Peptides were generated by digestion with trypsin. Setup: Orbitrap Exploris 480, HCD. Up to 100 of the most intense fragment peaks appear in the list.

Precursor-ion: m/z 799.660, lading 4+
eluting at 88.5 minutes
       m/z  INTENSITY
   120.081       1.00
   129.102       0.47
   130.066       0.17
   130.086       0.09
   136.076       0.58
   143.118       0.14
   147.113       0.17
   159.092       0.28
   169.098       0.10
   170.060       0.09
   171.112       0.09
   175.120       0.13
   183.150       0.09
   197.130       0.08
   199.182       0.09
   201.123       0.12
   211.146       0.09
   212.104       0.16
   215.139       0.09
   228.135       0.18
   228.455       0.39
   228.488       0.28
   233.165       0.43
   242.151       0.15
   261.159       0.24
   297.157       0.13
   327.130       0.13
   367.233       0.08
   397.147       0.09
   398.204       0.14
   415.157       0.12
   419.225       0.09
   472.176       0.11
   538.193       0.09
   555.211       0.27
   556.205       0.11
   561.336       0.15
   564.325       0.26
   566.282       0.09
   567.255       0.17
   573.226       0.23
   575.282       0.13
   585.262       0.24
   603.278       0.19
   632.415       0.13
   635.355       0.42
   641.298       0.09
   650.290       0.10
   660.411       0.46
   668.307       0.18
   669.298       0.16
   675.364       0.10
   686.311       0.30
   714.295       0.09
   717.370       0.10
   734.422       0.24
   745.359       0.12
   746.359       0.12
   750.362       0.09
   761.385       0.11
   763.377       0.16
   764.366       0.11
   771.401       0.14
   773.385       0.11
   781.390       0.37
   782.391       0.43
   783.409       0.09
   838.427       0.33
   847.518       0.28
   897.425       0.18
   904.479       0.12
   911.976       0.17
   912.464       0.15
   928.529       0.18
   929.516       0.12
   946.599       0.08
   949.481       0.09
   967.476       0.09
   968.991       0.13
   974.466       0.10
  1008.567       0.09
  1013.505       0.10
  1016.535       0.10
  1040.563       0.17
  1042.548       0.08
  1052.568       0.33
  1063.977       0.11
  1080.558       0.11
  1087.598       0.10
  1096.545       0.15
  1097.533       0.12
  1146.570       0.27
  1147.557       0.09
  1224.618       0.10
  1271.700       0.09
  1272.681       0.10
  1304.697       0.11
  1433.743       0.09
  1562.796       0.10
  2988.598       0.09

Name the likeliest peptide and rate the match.
1) KITAFVPNDGCLNFIEENDEVLVAGFGRK - firm, 99%

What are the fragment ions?
147.113 [y1]; 564.325 [y5]; 635.355 [y6]; 734.422 [y7]; 847.518 [y8]; 946.599 [y9]; 1304.697 [y12]; 1433.743 [y13]; 717.370 [y13^2+]; 1562.796 [y14]; 838.427 [y15^2+]; 911.976 [y16^2+]; 968.991 [y17^2+]; 561.336 [b5]; 660.411 [b6]; 1146.570 [b11]; 129.102 [y1-H2O]; 130.086 [y1-NH3]; 773.385 [y14-NH3^2+]; 1016.535 [y18-H2O^2+]; 1096.545 [y20-H2O^2+]; 632.415 [a6]; 228.135 [int(VAG)]; 327.130 [int(PND)]; 120.081 [imm. F]

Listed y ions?
y1, y5, y6, y7, y8, y9, y12, y13, y14, y15, y16 and y17.